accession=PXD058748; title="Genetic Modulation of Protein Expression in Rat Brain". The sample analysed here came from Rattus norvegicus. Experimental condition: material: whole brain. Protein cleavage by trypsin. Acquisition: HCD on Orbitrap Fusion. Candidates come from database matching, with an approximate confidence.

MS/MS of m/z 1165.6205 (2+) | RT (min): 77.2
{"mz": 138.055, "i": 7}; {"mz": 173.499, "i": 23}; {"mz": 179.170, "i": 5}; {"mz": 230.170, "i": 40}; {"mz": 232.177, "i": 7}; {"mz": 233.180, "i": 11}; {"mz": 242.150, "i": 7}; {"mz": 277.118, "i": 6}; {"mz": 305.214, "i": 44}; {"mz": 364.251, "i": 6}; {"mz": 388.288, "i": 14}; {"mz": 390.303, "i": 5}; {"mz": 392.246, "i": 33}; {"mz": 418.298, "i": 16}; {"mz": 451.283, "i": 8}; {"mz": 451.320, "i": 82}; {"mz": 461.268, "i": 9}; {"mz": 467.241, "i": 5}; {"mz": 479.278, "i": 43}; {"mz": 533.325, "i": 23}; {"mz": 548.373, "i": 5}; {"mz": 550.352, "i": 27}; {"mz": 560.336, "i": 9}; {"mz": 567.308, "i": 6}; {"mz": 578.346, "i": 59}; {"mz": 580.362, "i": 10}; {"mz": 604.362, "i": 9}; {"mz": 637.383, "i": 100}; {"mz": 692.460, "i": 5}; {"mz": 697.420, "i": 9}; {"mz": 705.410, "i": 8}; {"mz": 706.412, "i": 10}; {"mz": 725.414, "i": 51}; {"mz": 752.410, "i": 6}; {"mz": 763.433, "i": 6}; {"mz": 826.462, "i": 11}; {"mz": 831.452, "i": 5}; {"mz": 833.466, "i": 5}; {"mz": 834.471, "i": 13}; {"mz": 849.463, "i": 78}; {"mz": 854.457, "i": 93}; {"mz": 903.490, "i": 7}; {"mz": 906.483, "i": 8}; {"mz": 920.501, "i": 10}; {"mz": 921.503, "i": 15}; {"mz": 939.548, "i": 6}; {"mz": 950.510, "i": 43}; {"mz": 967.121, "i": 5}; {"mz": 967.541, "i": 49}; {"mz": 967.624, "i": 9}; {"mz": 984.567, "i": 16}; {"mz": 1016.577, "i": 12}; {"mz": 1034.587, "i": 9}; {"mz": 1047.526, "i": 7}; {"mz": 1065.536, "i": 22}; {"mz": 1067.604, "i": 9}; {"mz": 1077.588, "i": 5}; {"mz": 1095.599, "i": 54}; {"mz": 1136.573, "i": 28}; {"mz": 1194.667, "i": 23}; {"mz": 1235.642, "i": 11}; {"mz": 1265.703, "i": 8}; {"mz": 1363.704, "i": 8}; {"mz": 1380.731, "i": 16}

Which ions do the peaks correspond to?
451.320: y1 +K[+304.2071]
580.362: y2 +E
637.383: y3 +G
752.410: y4 +D
849.463: y5 +P
950.510: y6 +T
1065.536: y7 +D
1136.573: y8 +A
1235.642: y9 +V
1363.704: y10 +Q
392.246: b1 +[+304.2071]-S
479.278: b2 +S
578.346: b3 +V
725.414: b4 +F
854.457: b5 +E
967.541: b6 +L
1095.599: b7 +Q
1194.667: b8 +V
1265.703: b9 +A
1380.731: b10 +D
831.452: y5-H2O
1047.526: y7-H2O
461.268: b2-H2O
560.336: b3-H2O
1077.588: b7-H2O
364.251: a1
451.283: a2
550.352: a3
697.420: a4
826.462: a5
939.548: a6
1067.604: a7
242.150: int(LQ)
277.118: int(FE)
305.214: intact tag

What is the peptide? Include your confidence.
[+304.2071]-SSVFELQVADTPDGEK[+304.2071] (99%)

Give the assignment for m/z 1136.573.
The ion y8 accounts for m/z 1136.573: the last 8 residues (ADTPDGEK), charge 1+.

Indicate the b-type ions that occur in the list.
b1, b2, b3, b4, b5, b6, b7, b8, b9 and b10.

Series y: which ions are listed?
y1, y2, y3, y4, y5, y6, y7, y8, y9 and y10.